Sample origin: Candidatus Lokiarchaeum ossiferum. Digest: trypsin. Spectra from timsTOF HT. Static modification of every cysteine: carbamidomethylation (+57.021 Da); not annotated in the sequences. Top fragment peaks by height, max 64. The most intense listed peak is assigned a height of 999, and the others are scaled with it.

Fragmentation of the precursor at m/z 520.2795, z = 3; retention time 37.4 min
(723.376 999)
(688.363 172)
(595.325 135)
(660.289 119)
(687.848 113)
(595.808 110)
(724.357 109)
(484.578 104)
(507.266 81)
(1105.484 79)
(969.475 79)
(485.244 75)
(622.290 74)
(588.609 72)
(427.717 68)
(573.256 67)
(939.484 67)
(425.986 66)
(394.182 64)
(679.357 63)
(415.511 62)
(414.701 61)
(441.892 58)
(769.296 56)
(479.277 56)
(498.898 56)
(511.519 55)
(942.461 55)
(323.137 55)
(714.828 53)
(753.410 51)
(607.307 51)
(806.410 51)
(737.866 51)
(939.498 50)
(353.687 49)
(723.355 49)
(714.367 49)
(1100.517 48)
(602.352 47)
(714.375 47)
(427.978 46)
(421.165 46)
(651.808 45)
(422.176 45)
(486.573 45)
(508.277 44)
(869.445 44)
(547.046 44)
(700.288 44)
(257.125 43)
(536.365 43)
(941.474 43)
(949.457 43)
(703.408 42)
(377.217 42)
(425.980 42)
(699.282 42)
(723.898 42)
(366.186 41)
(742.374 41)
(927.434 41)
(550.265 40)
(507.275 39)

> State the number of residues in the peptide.
15 residues long.

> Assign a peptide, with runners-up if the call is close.
IAGQHIADYAATLSK
Confidence: high

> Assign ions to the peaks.
257.13: internal-AGQ
377.22: y7++
394.18: internal-AGQH
485.24: b9++
507.27: b5
595.33: y11++
602.35: b6-H2O
687.85: y13++
714.37: y14-H2O++
723.38: y14++
753.41: y7
806.41: b8
939.48: y9
969.48: b9

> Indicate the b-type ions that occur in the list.
b5, b8 and b9.

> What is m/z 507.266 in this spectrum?
That's b5 at m/z 507.266, in other words the first 5 residues (IAGQH), charge 1+.